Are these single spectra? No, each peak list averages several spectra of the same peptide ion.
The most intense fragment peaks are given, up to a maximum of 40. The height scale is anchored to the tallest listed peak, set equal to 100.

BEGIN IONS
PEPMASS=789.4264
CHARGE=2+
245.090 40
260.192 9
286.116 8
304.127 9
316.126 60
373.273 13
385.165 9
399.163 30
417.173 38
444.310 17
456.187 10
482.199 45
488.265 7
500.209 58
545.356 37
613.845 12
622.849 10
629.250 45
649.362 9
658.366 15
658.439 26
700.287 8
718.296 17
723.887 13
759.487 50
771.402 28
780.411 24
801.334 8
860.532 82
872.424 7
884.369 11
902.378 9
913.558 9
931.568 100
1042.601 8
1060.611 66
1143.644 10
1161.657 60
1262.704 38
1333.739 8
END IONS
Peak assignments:
245.09: b2
260.19: y2
286.12: int(MAT-H2O)
304.13: int(MAT)
316.13: b3
373.27: y3
399.16: b4-H2O
417.17: b4
444.31: y4
500.21: b5-H2O
545.36: y5
622.85: y12-H2O 2+
629.25: b6-H2O
658.37: y13-H2O 2+
658.44: y6
700.29: b7-H2O
718.30: b7
723.89: y14-H2O 2+
759.49: y7
780.41: precursor-H2O 2+
801.33: b8-H2O
860.53: y8
902.38: b9-H2O
913.56: y9-H2O
931.57: y9
1042.60: y10-H2O
1060.61: y10
1143.64: y11-H2O
1161.66: y11
1262.70: y12
1333.74: y13
Possible identities:
1) [Acetyl]-AMATTEATTLTALLK (prob. 99%)
Calculated mass: 1576.8382 Da | Share of listed intensity explained: 87% | Bonds covered: 12 of 14 | Residues the ladder does not order: A1-M2, L14-K15

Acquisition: The sample comes from Zea mays. Fragmentation | CID.